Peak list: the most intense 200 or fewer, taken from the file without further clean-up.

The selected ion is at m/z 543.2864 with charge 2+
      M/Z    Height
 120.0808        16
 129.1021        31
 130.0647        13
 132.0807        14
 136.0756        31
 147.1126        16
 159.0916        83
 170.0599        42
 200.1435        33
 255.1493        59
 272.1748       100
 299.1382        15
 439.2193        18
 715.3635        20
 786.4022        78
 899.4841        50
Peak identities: 272.1748 -> a2+, 159.0916 -> Imm-W, 786.4022 -> y6+, 899.4841 -> y7+, 129.1021 -> y1-H2O+, 136.0756 -> Imm-Y, 715.3635 -> y5+, 439.2193 -> y3+, 147.1126 -> y1+
What it could be:
  WLAIYYEK 0.99
Precursor error: -1.0 ppm | Cleavages seen: 5 of 7 | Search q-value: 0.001 | Protein match: Eukaryotic translation initiation factor 3 subunit 10, putative (BN1205_047740, B9PUT9) | Taxon: Toxoplasma gondii | Measured neutral mass: 1084.558 Da | Stretches of unproven order: I4-Y5, Y6-E7

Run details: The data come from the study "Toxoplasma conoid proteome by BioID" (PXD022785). The sample was taken from Toxoplasma gondii RH. The sample: strain: RH Δku80 TATi; material: tachyzoites; treatment: biotin; dose: 150 µM; time: 24 h; medium: ED1 medium in human foreskin fibroblasts; extract: streptavidin pulldown. Digest: trypsin. Instrument = Q Exactive.